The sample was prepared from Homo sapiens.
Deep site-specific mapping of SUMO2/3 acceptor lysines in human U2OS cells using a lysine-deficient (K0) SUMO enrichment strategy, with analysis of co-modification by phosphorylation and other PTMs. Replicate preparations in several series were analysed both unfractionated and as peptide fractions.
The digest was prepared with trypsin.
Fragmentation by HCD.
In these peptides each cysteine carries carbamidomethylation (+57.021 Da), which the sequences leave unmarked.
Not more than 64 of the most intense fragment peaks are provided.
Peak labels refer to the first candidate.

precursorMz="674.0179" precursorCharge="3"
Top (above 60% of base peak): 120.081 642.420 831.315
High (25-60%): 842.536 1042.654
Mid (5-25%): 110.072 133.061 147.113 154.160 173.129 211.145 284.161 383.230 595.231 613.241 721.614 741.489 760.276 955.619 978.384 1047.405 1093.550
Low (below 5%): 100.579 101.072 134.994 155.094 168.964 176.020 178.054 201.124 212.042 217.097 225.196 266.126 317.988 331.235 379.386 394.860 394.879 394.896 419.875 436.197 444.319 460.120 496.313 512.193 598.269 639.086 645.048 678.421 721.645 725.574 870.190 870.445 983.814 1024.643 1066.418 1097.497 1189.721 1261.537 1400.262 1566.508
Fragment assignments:
mz,ion
101.072,imm Q
110.072,imm H
120.081,imm F
147.113,y1
173.129,int. SL-CO
201.124,int. SL
266.126,b2
331.235,y3
383.230,int. PTLA
444.319,y4
496.313,int. PTLAL
512.193,b4
595.231,b5-H2O
613.241,b5
642.420,y6
741.489,y7
760.276,b6
831.315,b7
842.536,y8
955.619,y9
978.384,b8
1024.643,y10-H2O
1042.654,y10
1047.405,b9-H2O
1189.721,y11
1261.537,b11-H2O
ID: HQMDTM[+15.9949]AFSLTVPTLALK
ID confidence: confident
Formula: C89H146N22O27S2
Precursor error: +7.4 ppm
Share of listed intensity explained: 75%
Protein match: INO80 complex subunit D (INO80D, Q53TQ3)
Protein's organism: Homo sapiens
Measured neutral mass: 2019.032 Da